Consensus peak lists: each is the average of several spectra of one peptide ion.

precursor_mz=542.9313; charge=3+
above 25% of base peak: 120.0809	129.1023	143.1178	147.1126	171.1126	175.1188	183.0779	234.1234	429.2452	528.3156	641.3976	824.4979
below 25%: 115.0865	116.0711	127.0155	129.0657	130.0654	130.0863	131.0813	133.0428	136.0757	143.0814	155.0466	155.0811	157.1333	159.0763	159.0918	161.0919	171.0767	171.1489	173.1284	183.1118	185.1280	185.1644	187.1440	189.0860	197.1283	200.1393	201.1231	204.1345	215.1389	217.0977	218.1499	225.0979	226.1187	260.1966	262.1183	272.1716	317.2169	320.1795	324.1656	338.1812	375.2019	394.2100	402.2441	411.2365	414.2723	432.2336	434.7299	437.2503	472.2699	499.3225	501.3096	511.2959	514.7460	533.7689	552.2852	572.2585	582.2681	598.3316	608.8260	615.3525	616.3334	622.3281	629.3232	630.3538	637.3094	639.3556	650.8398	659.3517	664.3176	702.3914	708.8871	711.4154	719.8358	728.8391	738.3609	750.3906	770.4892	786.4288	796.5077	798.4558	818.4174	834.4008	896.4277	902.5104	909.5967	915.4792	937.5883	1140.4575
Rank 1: AVEALDH(cam)C(cam)VEEVAK, probable, 95%
Theoretical neutral mass: 1625.7719 Da | Intensity explained: 27% | Source protein: 2,3-bisphosphoglycerate-independent phosphoglycerate mutase (gpmI, P37689) | Location: 417-430 | Organism: Escherichia coli
Peaks accounted for:
| m/z | ion |
|---|---|
| 129.1023 | y1-18 |
| 130.0863 | y1-17 |
| 133.0428 | immonium C(cam) |
| 143.1178 | a2 |
| 147.1126 | y1 |
| 171.1126 | b2 |
| 200.1393 | y2-18 |
| 201.1231 | y2-17 |
| 218.1499 | y2 |
| 317.2169 | y3 |
| 514.7460 | y8^2 |
| 572.2585 | y9^2 |
| 664.3176 | y11^2 |
| 719.8358 | y12-18^2 |
| 728.8391 | y12^2 |
| 834.4008 | y7 |

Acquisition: Species of origin: Escherichia coli. Fragmentation was done with HCD.